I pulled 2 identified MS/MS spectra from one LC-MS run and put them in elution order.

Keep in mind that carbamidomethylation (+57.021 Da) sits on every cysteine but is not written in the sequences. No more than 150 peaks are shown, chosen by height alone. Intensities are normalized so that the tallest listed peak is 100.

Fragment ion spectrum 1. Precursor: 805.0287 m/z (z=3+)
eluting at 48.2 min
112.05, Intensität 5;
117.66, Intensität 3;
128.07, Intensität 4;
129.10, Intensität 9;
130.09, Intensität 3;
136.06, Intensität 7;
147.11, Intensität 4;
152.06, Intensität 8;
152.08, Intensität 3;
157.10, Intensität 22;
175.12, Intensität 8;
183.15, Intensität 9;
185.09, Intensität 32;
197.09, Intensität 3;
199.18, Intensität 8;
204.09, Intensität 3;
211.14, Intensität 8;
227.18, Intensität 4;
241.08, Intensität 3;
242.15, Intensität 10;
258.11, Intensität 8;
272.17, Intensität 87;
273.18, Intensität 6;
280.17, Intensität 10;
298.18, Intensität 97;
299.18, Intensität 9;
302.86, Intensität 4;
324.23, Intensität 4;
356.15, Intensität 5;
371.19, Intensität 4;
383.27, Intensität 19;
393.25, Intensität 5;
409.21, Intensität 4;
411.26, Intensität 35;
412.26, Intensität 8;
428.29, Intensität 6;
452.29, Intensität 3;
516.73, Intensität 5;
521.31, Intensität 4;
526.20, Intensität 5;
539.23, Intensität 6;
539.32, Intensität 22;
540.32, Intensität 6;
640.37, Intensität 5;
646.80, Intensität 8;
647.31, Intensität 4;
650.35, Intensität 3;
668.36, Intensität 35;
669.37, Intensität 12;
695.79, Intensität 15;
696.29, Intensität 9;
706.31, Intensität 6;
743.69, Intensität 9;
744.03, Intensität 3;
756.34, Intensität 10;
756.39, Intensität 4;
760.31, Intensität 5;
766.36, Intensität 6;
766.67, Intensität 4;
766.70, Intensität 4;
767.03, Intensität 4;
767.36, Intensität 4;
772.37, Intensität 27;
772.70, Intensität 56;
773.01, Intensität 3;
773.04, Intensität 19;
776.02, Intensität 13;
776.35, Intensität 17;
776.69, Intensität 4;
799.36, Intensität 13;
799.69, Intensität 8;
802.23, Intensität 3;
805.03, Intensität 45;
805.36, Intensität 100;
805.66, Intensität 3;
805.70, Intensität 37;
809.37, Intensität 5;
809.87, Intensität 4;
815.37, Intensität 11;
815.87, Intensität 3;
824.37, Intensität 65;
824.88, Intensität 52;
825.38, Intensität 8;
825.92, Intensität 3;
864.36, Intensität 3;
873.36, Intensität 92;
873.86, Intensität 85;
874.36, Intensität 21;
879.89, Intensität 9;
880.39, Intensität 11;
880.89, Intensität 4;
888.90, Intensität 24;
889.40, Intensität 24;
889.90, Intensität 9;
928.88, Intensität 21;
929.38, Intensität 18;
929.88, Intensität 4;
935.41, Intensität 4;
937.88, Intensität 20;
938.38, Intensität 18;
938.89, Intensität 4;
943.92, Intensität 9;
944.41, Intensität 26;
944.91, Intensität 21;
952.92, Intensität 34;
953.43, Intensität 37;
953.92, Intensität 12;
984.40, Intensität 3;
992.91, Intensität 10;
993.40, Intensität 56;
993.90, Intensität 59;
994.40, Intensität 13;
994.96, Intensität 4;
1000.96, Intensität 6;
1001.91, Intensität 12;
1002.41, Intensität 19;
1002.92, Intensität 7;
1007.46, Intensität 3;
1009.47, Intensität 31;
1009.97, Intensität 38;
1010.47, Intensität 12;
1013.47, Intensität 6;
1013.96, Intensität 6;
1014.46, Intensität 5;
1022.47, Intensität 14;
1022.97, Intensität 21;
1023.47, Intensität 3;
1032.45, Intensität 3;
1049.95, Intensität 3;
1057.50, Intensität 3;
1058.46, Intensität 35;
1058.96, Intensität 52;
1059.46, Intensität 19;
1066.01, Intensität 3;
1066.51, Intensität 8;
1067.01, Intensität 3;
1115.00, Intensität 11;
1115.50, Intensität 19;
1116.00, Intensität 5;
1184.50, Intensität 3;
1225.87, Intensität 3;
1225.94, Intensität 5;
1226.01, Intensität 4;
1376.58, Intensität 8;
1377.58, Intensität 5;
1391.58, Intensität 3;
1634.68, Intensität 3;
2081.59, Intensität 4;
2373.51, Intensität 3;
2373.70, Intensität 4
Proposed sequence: SPIIQEPEEPSEHREESS[Phospho]PR
Estimated confidence: 0.90
Runners-up: SPIIQEPEEPSEHREES[Phospho]SPR (0.05)
Too few site-determining ions to place the modification firmly.
Monoisotopic mass: 2412.0595 Da | Share of listed intensity explained: 85% | Residues whose order the peaks leave open: P7-E8, P10-E12, H13-E16, S17-S18
Assigned peaks (best match): a(2) = 157.10, y(1) = 175.12, PI-CO internal = 183.15, b(2) = 185.09, II-CO internal = 199.18, PI internal = 211.14, II internal = 227.18, IQ internal = 242.15, QE internal = 258.11, y(2) = 272.17, y(2) 13C = 273.18, b(3)-H2O = 280.17, b(3) = 298.18, b(3) 13C = 299.18, PII internal = 324.23, EPE internal = 356.15, IQE internal = 371.19, a(4) = 383.27, b(4)-H2O = 393.25, b(4) = 411.26, b(4) 13C = 412.26, PIIQ internal = 452.29, b(5)-H2O = 521.31, y(4) = 526.20, y(8)²⁺ = 539.23, b(5) = 539.32, b(5) 13C = 540.32, a(6) = 640.37, y(11)-H3PO4²⁺ = 646.80, y(11)-H3PO4²⁺ 13C = 647.31, b(6)-H2O = 650.35, b(6) = 668.36, b(6) 13C = 669.37, y(11)²⁺ = 695.79, y(11)²⁺ 13C = 696.29, y(12)²⁺ = 760.31, parent-H3PO4³⁺ = 772.37, parent-H3PO4³⁺ 13C = 772.70, parent-H3PO4³⁺ 13C2 = 773.04, y(19)³⁺ = 776.02, y(19)³⁺ 13C = 776.35, y(19)³⁺ 13C2 = 776.69, parent-NH3³⁺ = 799.36, parent-NH3³⁺ 13C = 799.69, parent³⁺ = 805.03, parent³⁺ 13C = 805.36, parent³⁺ 13C2 = 805.70, y(14)-H3PO4²⁺ = 824.37, y(14)-H3PO4²⁺ 13C = 824.88, y(14)-H3PO4²⁺ 13C2 = 825.38, y(14)-H2O²⁺ = 864.36, y(14)²⁺ = 873.36, y(14)²⁺ 13C = 873.86, y(14)²⁺ 13C2 = 874.36, y(15)-H3PO4²⁺ = 888.90, y(15)-H3PO4²⁺ 13C = 889.40, y(15)-H3PO4²⁺ 13C2 = 889.90, y(15)-H2O²⁺ = 928.88, y(15)-H2O²⁺ 13C = 929.38, y(15)-H2O²⁺ 13C2 = 929.88, y(15)²⁺ = 937.88, y(15)²⁺ 13C = 938.38, y(15)²⁺ 13C2 = 938.89, y(16)-H3PO4²⁺ = 952.92, y(16)-H3PO4²⁺ 13C = 953.43, y(16)-H3PO4²⁺ 13C2 = 953.92, y(16)-H2O²⁺ = 992.91, y(16)-NH3²⁺ = 993.40, y(16)-NH3²⁺ 13C = 993.90, y(16)-NH3²⁺ 13C2 = 994.40, y(16)²⁺ = 1001.91, y(16)²⁺ 13C = 1002.41, y(16)²⁺ 13C2 = 1002.92, y(17)-H3PO4²⁺ = 1009.47, y(17)-H3PO4²⁺ 13C = 1009.97, y(17)-H3PO4²⁺ 13C2 = 1010.47, b(18)-H3PO4²⁺ = 1022.47, b(18)-H3PO4²⁺ 13C = 1022.97, b(18)-H3PO4²⁺ 13C2 = 1023.47, y(17)-NH3²⁺ = 1049.95, y(17)²⁺ = 1058.46, y(17)²⁺ 13C = 1058.96, y(17)²⁺ 13C2 = 1059.46, y(18)-H3PO4²⁺ = 1066.01, y(18)-H3PO4²⁺ 13C = 1066.51, y(18)-H3PO4²⁺ 13C2 = 1067.01, y(18)²⁺ = 1115.00, y(18)²⁺ 13C = 1115.50, y(18)²⁺ 13C2 = 1116.00

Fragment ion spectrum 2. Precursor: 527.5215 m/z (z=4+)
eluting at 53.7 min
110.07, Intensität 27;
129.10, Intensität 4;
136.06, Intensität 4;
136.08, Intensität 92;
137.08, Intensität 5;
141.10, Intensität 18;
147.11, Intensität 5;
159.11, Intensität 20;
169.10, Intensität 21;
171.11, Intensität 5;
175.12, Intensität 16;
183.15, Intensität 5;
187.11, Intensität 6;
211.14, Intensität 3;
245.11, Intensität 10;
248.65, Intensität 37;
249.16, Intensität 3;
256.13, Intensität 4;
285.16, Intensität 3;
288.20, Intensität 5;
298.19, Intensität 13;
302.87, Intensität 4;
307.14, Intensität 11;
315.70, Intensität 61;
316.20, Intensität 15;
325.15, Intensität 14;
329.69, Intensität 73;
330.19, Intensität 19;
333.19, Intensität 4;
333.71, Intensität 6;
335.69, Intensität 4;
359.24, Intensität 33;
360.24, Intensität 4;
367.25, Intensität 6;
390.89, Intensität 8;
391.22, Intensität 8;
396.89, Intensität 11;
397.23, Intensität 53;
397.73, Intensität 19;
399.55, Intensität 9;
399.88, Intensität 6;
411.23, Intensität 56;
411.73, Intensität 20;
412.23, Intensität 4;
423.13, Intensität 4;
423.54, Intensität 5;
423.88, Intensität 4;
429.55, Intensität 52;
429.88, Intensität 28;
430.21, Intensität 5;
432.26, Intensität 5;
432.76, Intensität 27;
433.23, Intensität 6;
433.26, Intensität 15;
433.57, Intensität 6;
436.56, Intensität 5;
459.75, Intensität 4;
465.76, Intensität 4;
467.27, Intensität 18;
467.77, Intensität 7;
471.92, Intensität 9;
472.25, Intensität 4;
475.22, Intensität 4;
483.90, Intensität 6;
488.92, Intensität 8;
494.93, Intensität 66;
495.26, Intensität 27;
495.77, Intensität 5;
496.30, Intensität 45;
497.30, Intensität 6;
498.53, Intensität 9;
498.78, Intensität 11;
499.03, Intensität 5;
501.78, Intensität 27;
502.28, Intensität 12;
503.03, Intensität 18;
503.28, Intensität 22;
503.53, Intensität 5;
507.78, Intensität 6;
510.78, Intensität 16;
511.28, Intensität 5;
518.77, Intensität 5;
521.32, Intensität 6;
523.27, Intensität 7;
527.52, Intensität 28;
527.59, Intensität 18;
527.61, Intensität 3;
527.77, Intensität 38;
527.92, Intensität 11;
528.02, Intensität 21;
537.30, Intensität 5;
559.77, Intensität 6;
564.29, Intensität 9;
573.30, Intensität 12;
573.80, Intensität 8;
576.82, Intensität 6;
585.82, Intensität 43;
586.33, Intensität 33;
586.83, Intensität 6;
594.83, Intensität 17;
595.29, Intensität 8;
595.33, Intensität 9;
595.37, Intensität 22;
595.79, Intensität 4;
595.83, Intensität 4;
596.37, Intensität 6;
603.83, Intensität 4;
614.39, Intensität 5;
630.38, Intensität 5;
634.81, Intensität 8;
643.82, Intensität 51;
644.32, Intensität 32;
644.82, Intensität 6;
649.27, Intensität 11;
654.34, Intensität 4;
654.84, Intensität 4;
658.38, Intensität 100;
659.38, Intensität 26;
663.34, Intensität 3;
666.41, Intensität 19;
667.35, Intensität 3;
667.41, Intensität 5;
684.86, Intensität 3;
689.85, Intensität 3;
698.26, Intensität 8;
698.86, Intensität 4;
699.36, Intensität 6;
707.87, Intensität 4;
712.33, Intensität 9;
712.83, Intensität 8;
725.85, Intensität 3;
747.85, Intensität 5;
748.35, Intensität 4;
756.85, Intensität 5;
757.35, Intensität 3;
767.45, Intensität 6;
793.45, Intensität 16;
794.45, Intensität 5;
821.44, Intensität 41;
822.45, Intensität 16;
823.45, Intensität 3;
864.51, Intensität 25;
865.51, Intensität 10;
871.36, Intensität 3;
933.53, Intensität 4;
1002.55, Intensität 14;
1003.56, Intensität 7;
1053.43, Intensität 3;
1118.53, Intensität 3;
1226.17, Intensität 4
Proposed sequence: PIRPGHYPASS[Phospho]PTAVHAIR
Estimated confidence: 0.98
Monoisotopic mass: 2106.0524 Da | Share of listed intensity explained: 65% | Residues whose order the peaks leave open: P1-I2, P4-G5, S10-S11
Assigned peaks: immonium H = 110.07, immonium Y = 136.08, immonium Y 13C = 137.08, PA-CO internal = 141.10, PA internal = 169.10, AV internal = 171.11, y(1) = 175.12, a(2) = 183.15, b(2) = 211.14, y(4)²⁺ = 248.65, y(4)²⁺ 13C = 249.16, PAS internal = 256.13, y(2) = 288.20, y(5)²⁺ = 298.19, b(6)²⁺ = 329.69, b(6)²⁺ 13C = 330.19, y(6)²⁺ = 333.71, y(3) = 359.24, y(3) 13C = 360.24, b(3) = 367.25, b(7)²⁺ = 411.23, b(7)²⁺ 13C = 411.73, b(7)²⁺ 13C2 = 412.23, PASS[Phospho] internal = 423.13, y(12)³⁺ = 429.55, y(12)³⁺ 13C = 429.88, y(12)³⁺ 13C2 = 430.21, y(8)²⁺ = 432.76, y(8)²⁺ 13C = 433.26, b(8)²⁺ = 459.75, y(9)-H3PO4²⁺ = 467.27, y(9)-H3PO4²⁺ 13C = 467.77, y(13)³⁺ = 483.90, y(4) = 496.30, y(4) 13C = 497.30, parent-H3PO4⁴⁺ = 503.03, parent-H3PO4⁴⁺ 13C = 503.28, parent-H3PO4⁴⁺ 13C2 = 503.53, y(10)-H3PO4²⁺ = 510.78, y(10)-H3PO4²⁺ 13C = 511.28, b(5) = 521.32, parent-NH3⁴⁺ = 523.27, parent⁴⁺ = 527.52, parent⁴⁺ 13C = 527.77, parent⁴⁺ 13C2 = 528.02, y(10)²⁺ = 559.77, b(11)-H3PO4²⁺ = 573.30, b(11)-H3PO4²⁺ 13C = 573.80, y(12)-H3PO4²⁺ = 594.83, y(11)²⁺ = 595.29, y(12)-H3PO4²⁺ 13C = 595.33, y(5) = 595.37, y(11)²⁺ 13C = 595.79, y(12)-H3PO4²⁺ 13C2 = 595.83, y(5) 13C = 596.37, a(6) = 630.38, y(12)-H2O²⁺ = 634.81, y(12)²⁺ = 643.82, y(12)²⁺ 13C = 644.32, y(12)²⁺ 13C2 = 644.82, b(6) = 658.38, b(6) 13C = 659.38, y(6) = 666.41, y(6) 13C = 667.41, b(14)-H3PO4²⁺ = 707.87, b(13)-H2O²⁺ = 712.33, b(13)-H2O²⁺ 13C = 712.83, b(14)-H2O²⁺ = 747.85, b(14)-H2O²⁺ 13C = 748.35, b(14)²⁺ = 756.85, b(14)²⁺ 13C = 757.35, y(7) = 767.45, a(7) = 793.45, a(7) 13C = 794.45, b(7) = 821.44, b(7) 13C = 822.45, b(7) 13C2 = 823.45, y(8) = 864.51, y(8) 13C = 865.51, y(9)-H3PO4 = 933.53, y(10) = 1118.53

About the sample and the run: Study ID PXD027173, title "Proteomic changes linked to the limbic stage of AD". The sample comes from Homo sapiens. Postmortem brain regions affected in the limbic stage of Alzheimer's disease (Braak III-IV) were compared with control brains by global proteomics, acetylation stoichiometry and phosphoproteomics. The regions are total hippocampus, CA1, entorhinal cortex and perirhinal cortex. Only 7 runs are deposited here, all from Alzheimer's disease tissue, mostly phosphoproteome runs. Cryostat sections lysed in SDS/DTT, alkylated, ethanol precipitated; lysines chemically acetylated with NAS-d3 for global/acetylome, or Fe(III)-IMAC phosphopeptide enrichment; tryptic digestion; nanoLC C18 on Q Exactive HF-X, top20 or top15 DDA. enzyme=trypsin. Fragmentation was done with HCD.